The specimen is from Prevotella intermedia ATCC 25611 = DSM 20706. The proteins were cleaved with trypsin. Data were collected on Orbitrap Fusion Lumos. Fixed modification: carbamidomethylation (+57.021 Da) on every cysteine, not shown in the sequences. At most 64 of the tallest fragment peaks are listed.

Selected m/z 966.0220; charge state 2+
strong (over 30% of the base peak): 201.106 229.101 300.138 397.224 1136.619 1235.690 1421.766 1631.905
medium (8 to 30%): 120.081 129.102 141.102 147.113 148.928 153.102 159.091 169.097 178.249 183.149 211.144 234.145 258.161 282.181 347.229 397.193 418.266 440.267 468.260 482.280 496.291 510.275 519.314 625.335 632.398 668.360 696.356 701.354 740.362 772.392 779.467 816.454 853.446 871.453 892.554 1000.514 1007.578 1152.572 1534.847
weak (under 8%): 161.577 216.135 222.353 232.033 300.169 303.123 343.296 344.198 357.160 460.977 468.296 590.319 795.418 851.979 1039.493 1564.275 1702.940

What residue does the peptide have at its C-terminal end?
K (lysine).

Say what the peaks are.
  120.081 imm F
  129.102 y1-H2O
  141.102 int AP-CO
  147.113 y1
  159.091 imm W
  169.097 int AP
  183.149 int PL-CO
  201.106 a2
  211.144 int PL
  216.135 y2-H2O
  229.101 b2
  234.145 y2
  282.181 int APL
  300.138 b3
  300.169 int LW
  347.229 y3
  397.193 b4
  397.224 int PLW
  418.266 y4
  468.260 int APLW
  482.280 a5
  496.291 int PLWV
  510.275 b5
  519.314 y5
  625.335 int PLWVE
  632.398 y6
  668.360 a6
  696.356 b6
  740.362 int PLWVED
  779.467 y7
  795.418 b7
  816.454 y14++
  851.979 y15++
  892.554 y8
  1007.578 y9
  1039.493 b9
  1136.619 y10
  1152.572 b10
  1235.690 y11
  1421.766 y12
  1534.847 y13
  1631.905 y14
  1702.940 y15

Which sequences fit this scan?
PMAPLWVEDIFLTAISK, probability 0.99

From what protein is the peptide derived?
Peptidase (PIOMA14_I_0531, A0A0S3UHS4), residues 226 to 242 (shared; other genes: 13).

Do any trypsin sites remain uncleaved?
No missed sites.